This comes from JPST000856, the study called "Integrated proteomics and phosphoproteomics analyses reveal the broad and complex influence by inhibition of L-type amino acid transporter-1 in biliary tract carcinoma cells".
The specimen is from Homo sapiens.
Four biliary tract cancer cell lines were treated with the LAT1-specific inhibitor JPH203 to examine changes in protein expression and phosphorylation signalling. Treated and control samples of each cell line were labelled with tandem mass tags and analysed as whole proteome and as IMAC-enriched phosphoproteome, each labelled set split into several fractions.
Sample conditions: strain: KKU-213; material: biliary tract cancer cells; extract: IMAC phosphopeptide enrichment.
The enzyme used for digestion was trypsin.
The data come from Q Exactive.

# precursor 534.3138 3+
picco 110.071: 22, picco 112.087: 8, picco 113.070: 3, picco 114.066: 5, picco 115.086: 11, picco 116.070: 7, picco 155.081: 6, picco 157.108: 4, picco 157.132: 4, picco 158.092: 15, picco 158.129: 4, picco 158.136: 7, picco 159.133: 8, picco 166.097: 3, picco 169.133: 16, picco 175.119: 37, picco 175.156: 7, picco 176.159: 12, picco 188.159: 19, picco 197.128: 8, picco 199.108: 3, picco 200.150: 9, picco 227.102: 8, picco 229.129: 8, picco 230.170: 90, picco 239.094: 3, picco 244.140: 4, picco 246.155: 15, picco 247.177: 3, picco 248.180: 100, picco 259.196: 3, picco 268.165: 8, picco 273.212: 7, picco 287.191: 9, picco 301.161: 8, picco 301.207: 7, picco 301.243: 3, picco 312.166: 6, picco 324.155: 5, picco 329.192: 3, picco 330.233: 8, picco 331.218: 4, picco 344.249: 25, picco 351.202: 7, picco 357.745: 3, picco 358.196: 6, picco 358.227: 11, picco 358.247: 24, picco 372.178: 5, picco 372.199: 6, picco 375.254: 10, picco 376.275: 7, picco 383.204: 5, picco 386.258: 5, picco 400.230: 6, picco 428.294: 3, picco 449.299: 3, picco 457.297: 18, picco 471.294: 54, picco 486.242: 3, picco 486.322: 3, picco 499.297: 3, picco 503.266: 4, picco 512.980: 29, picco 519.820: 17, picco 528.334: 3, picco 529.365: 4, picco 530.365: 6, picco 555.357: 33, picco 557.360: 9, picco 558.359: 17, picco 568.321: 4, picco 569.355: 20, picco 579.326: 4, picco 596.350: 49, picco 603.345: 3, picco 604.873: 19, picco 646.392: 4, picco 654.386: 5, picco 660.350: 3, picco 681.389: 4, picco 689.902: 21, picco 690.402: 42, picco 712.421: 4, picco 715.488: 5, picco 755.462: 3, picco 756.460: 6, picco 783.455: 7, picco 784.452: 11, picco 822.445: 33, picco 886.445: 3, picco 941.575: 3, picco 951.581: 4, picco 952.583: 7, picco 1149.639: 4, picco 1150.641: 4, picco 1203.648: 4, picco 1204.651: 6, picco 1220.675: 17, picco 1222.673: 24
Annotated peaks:
mz,ion
112.087,Imm-R-NH3
157.108,y1-H2O
158.092,y1-NH3
175.119,y1
229.129,y2-NH3
230.170,cleaved tag
246.155,y2
259.196,a1
268.165,internal PVA
287.191,b1
324.155,internal PEP
329.192,y3-CH4SO
330.233,a2
358.227,b2
358.247,b3 2+
400.230,y4-CH4SO
471.294,b5 2+
499.297,y5-CH4SO
512.980,precursor-CH4SO 3+
519.820,b6 2+
569.355,b7 2+
596.350,y6-CH4SO
604.873,b8 2+
660.350,y6
715.488,b3
822.445,y8-CH4SO
886.445,y8
941.575,b5
Peptide: (+229.16)-GAK(+229.16)PEPVAM(+15.99)AR
Certainty: 99%
Modified residues: a TMT 6/10/11-plex tag on the N-terminus, a TMT 6/10/11-plex tag on K3 and oxidation on M9
Chemical formula: C64[13C]8H123N17[15N]2O19S
Precursor mass error: +1.5 ppm
Matched intensity: 42%
Bond coverage: 9 of 10
Protein: Hepatoma-derived growth factor-related protein 2 (HDGFL2, Q7Z4V5)
Residues: 242-252
Organism: Homo sapiens
Observed mass: 1599.920 Da
Order not shown by the fragments: P4-E5